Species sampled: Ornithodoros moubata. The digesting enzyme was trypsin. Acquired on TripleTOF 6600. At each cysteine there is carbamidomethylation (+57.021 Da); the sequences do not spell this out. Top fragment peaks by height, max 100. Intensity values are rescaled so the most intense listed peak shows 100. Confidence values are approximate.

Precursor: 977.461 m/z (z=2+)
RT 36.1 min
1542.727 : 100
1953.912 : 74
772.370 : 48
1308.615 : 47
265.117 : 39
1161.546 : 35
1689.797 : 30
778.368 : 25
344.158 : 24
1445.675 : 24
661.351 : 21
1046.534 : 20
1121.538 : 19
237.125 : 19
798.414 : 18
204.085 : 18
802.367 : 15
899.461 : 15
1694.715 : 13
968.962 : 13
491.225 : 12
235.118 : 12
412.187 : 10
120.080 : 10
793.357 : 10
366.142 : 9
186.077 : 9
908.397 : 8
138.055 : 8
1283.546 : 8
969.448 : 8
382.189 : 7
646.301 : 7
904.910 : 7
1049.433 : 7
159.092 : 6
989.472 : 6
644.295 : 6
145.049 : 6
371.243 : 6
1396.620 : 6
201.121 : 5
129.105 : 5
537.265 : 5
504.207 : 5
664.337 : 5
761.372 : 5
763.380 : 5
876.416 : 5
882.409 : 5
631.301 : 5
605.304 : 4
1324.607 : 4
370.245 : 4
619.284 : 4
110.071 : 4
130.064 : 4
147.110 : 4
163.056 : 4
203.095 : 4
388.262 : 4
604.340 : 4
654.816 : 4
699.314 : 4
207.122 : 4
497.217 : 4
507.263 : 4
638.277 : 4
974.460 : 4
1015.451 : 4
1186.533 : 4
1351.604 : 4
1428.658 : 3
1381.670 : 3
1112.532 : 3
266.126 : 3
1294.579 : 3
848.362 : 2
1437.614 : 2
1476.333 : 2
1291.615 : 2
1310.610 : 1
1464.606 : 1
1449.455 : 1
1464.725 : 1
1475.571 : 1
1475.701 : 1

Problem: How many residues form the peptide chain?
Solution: Its length is 16 residues.

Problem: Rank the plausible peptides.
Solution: TYFPHFDFTHGSEQIK, very strong, 99%

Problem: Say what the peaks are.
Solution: 1542.727 is y13 | 1953.912 is precursor | 1308.615 is y11 | 265.117 is b2 | 1161.546 is y10 | 1689.797 is y14 | 1445.675 is y12 | 661.351 is y6 | 1046.534 is y9 | 237.125 is a2 | 798.414 is y7 | 899.461 is y8 | 1694.715 is b14 | 968.962 is precursor-17^2 | 491.225 is b4-18 | 235.118 is int(PH) | 412.187 is b3 | 120.080 is imm(F) | 793.357 is b6 | 908.397 is b7 | 382.189 is int(FPH) | 646.301 is b5 | 370.245 is y3-18 | 110.071 is imm(H) | 147.110 is y1 | 388.262 is y3 | 604.340 is y5 | 654.816 is y11^2 | 207.122 is int(PH-28) | 497.217 is int(PHFD) | 638.277 is b10-18^2 | 1428.658 is y12-17 | 1437.614 is b12 | 1291.615 is y11-17

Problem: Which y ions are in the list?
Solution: y1, y3, y5, y6, y7, y8, y9, y10, y11, y12, y13 and y14.

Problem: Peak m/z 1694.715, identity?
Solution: The m/z 1694.715 peak is b14, meaning the first 14 residues (TYFPHFDFTHGSEQ), charge 1+.

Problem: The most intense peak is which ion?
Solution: m/z 1542.727, ion y13, the last 13 residues (PHFDFTHGSEQIK), charge 1+.